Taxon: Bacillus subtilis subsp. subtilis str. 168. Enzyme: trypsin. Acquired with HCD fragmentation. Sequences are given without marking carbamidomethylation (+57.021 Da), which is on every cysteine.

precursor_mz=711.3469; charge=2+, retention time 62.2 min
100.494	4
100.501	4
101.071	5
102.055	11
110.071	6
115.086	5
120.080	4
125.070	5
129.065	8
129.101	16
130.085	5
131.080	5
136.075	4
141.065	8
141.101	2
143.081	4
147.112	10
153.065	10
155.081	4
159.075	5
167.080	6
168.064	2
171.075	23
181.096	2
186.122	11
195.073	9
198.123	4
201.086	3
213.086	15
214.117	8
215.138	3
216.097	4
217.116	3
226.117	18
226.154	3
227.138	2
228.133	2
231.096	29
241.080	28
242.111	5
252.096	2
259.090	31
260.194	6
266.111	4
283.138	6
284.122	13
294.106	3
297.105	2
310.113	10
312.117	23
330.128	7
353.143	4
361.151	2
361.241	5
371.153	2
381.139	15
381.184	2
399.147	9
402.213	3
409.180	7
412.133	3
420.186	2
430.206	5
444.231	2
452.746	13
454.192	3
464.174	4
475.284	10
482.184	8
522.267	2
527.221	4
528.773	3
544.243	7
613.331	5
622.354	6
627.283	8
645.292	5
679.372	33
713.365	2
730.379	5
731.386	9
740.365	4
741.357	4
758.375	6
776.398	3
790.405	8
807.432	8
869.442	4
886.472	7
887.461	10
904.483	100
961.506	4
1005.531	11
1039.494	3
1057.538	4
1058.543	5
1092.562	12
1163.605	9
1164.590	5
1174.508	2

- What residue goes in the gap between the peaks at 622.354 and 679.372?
  A residue mass of 57.021, that of glycine (G), matches the observed gap of 57.018.

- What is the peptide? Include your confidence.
  EEASTPQGFNTLK [99%]

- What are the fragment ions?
  101.07	imm. Q
102.06	a1
120.08	imm. F
129.10	y1-H2O
130.09	y1-NH3
131.08	internal AS-CO
141.07	internal AS-H2O
147.11	y1
159.08	internal AS
198.12	internal PQ-CO
201.09	internal EA
215.14	internal TL
216.10	internal NT
226.12	internal PQ
231.10	a2
241.08	b2-H2O
259.09	b2
260.19	y2
283.14	internal PQG
312.12	b3-H2O
330.13	b3
361.24	y3
399.15	b4-H2O
420.19	internal GFNT
430.21	internal PQGF
444.23	y8-NH3++
452.75	y8++
475.28	y4
622.35	y5
645.29	internal PQGFNT
679.37	y6
790.41	y7-NH3
807.43	y7
886.47	y8-H2O
887.46	y8-NH3
904.48	y8
1005.53	y9
1092.56	y10
1163.61	y11

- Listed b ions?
  b2 and b3.